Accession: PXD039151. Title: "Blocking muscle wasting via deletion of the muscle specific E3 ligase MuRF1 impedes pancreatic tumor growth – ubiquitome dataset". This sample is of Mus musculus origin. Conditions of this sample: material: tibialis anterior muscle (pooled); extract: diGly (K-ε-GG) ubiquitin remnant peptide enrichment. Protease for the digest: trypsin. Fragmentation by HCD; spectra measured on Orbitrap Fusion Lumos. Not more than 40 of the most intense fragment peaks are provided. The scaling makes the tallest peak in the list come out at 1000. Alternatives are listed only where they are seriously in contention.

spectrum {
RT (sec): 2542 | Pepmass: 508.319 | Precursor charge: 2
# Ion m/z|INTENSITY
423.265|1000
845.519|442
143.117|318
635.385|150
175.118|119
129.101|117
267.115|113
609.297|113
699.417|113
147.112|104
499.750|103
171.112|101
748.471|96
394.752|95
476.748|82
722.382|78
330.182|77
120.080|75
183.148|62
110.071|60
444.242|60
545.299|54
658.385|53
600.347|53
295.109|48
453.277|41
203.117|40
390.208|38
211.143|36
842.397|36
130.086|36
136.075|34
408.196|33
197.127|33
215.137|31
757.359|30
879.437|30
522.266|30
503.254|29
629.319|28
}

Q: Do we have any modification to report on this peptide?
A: Yes. To be listed: a diglycine remnant of ubiquitin on K5.

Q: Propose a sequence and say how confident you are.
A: AVPLK(gg)FVK (0.99)

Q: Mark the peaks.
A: Imm-F (120.080); y1-H2O (129.101); y1-NH3 (130.086); a2 (143.117); y1 (147.112); b2 (171.112); int. PL-CO (183.148); int. VP (197.127); int. PL (211.143); y6^2 (423.265); int. PLK(gg) (453.277); int. PLK(gg)F (600.347); y4 (635.385); int. PLK(gg)FV (699.417); y5 (748.471); y6 (845.519)

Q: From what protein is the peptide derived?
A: Titin (Ttn, A2ASS6), residues 12901 to 12908.